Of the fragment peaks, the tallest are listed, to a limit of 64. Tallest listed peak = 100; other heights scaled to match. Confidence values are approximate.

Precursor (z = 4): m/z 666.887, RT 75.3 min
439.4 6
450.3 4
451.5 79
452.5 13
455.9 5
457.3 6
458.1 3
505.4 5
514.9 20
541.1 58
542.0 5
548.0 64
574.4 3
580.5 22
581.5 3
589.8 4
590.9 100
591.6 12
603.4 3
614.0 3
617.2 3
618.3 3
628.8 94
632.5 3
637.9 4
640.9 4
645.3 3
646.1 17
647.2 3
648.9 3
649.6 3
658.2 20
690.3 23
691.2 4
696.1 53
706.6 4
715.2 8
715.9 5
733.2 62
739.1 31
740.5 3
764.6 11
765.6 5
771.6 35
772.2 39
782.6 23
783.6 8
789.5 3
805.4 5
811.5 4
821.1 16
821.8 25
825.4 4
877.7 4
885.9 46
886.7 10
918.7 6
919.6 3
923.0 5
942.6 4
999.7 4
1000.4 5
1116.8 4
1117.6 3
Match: (tmtpro)-AVVAQHVAPPPGIVEIDSEK(tmtpro) [99%]
Modifications: a TMTpro tag on the N-terminus and a TMTpro tag on K20 | Formula: C108[13C]14H200N26[15N]4O35 | Monoisotopic mass: 2663.5143 Da | Matched intensity: 37% | Bond coverage: 11 of 19 | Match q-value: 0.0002 | Source protein: AT-rich interactive domain-containing protein 2 (ARID2, Q68CP9) | Taxon: Homo sapiens | Observed mass: 2663.519 Da | Residues the ladder does not order: A1-V3, A4-A8, P11-G12
Peak labels:
451.5	y1
541.1	b8++
696.1	y10++
885.9	b15++
771.6	b13++
782.6	y4
580.5	y2
821.1	b14++
452.5	y1 isotope
764.6	y4-H2O
783.6	y4 isotope
715.2	b12++
999.7	b17++
581.5	y2 isotope
574.4	b3

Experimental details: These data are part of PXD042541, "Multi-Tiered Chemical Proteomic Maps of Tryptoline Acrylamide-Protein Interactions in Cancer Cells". Sample source (organism): Homo sapiens. Conditions of this sample: strain: Ramos; material: cells. enzyme=trypsin. Fragmentation: CID. Expect fragment mass errors of up to 0.5 m/z.